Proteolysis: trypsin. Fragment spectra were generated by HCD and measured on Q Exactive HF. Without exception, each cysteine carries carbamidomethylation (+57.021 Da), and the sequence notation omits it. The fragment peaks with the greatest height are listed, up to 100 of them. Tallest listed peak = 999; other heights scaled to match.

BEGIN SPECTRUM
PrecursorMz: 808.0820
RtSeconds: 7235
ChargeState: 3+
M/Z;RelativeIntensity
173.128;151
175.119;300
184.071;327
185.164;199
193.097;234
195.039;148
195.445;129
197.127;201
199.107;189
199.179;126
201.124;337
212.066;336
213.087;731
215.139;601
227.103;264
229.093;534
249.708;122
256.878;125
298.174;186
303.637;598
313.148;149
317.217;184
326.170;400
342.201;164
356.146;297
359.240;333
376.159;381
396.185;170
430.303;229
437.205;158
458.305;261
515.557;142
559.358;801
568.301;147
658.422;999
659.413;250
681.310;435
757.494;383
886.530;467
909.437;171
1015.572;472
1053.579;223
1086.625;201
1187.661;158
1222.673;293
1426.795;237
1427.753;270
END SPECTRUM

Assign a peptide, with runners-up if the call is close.
EIPDLPEEPSQTAEEVVTVALR
Confidence: almost certain

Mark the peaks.
175.119 y(1)+, 359.240 y(3)+, 458.305 y(4)+, 559.358 y(5)+, 658.422 y(6)+, 757.494 y(7)+, 886.530 y(8)+, 1015.572 y(9)+, 1086.625 y(10)+, 1187.661 y(11)+, 568.301 b(5)+, 437.205 b(4)-H2O+, 215.139 a(2)+, 313.148 PSQ internal, 326.170 IPD internal, 356.146 PEE internal, 681.310 PDLPEE internal

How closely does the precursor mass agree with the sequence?
theoretical_mz=808.0831; error=-1.4 ppm.

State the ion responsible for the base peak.
For m/z 658.422, the assignment is y(6)+: the last 6 residues (VTVALR), charge 1+.